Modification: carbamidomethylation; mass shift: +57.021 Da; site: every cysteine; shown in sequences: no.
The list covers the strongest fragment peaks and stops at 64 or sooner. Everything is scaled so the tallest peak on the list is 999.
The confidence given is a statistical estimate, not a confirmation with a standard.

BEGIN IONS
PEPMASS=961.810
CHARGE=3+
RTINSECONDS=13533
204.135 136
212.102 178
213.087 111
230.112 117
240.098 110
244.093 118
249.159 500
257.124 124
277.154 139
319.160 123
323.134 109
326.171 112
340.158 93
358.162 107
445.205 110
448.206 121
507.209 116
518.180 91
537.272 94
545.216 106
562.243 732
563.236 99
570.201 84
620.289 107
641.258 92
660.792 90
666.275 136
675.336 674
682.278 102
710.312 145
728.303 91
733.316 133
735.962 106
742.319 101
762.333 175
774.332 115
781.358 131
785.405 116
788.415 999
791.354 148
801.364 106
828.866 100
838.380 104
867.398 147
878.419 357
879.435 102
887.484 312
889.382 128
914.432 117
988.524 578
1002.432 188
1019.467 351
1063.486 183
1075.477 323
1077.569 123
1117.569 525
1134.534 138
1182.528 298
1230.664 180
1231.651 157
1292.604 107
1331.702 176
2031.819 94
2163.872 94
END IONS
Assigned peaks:
y2	204.14
QT-H2O internal	212.10
QT internal	230.11
NE internal	244.09
a2	249.16
b2	277.15
y3	319.16
y4	448.21
b4	507.21
y5-NH3	545.22
y5	562.24
b5	620.29
y6	675.34
y7	788.42
y8	887.48
y9	988.52
b9-NH3	1002.43
b9	1019.47
y10	1117.57
b10	1182.53
y11	1230.66
y12	1331.70
Putative IDs:
* YLDDLNEGVYIQ[+0.9840]QTLETVLLNEDGK	low
* YLDDLNEGVYIQQ[+0.9840]TLETVLLNEDGK	very low
* YLDDLNEGVYIQQTLETVLLNEDGK with an M+1 precursor	very low

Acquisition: The origin of the sample is Homo sapiens. Recorded for this sample: material: cultured cells; medium: RPMI 1640 with 10% fetal calf serum. Protease used: trypsin. Ions fragmented via HCD.